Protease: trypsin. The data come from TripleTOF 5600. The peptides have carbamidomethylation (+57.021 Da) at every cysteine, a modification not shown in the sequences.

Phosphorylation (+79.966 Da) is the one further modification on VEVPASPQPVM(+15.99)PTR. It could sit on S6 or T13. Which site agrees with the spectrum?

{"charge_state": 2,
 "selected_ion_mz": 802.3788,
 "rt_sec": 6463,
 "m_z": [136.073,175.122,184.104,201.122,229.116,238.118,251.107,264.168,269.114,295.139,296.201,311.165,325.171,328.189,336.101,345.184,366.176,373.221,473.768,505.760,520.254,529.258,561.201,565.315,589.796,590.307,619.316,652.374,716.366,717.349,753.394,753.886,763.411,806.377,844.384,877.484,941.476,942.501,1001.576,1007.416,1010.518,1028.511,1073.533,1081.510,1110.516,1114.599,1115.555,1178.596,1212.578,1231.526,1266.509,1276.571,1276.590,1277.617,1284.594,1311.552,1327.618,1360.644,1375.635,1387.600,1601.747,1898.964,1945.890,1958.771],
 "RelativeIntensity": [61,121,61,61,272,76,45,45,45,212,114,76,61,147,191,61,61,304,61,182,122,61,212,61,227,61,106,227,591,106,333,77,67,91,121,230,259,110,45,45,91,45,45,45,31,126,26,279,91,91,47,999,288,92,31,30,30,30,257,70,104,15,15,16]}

y3 at 373.221, y6 at 716.366 and y8 at 941.476 can be explained by S6 but not by T13. Localized to S6: VEVPAS(+79.97)PQPVM(+15.99)PTR.

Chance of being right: 0.99
Annotation: 1276.571 is y11, 716.366 is y6, 753.394 is prec-H3PO4 2+, 373.221 is y3, 1178.596 is y11-H3PO4, 229.116 is b2, 941.476 is y8, 1375.635 is y12, 877.484 is y8-CH4SO, 589.796 is y11-H3PO4 2+, 652.374 is y6-CH4SO, 561.201 is int(PAS(+79.97)PQ), 505.760 is y9-H3PO4 2+, 328.189 is b3, 520.254 is y4, 175.122 is y1, 619.316 is y5, 1010.518 is y9-H3PO4, 1231.526 is b11, 201.122 is a2, 1311.552 is b12-NH3